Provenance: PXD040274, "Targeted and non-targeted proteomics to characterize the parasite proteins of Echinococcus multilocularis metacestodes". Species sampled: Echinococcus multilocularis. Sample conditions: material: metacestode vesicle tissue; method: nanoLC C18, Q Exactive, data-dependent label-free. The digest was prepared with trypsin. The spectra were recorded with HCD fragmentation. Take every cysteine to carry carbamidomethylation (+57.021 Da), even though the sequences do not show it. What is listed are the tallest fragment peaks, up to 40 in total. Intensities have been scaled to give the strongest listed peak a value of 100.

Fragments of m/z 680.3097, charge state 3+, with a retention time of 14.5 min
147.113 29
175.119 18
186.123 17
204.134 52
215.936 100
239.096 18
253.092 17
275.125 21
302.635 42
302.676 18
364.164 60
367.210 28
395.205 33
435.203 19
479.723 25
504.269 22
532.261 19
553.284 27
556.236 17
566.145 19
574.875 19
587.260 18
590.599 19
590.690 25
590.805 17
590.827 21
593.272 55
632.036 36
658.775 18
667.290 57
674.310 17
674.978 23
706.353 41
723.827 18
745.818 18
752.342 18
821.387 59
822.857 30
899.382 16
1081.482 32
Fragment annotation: y1 147.113, y2-H2O 186.123, y2 204.134, int HD 253.092, int HH 275.125, y3 364.164, a4 367.210, b4 395.205, y4 435.203, y9++ 479.723, a5 504.269, b5 532.261, y11++ 587.260, y6 593.272, b12-NH3++ 658.775, b12++ 667.290, precursor-H2O+++ 674.310, y7 706.353, b13++ 723.827, y14-NH3++ 745.818, b14++ 752.342, y8 821.387, y15++ 822.857, b10 1081.482
Suggested sequence: TGVHHYNGTNHDLGTACGK
Confidence in the match: 99%
Also possible: none close
Modifications: only the fixed ones
Calculated mass: 2037.9075 Da
Explained intensity: 62%
Bonds covered: 12 of 18
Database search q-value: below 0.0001
Source protein: Large ribosomal subunit protein eL30 (A0A068Y8I1)
Taxon: Echinococcus multilocularis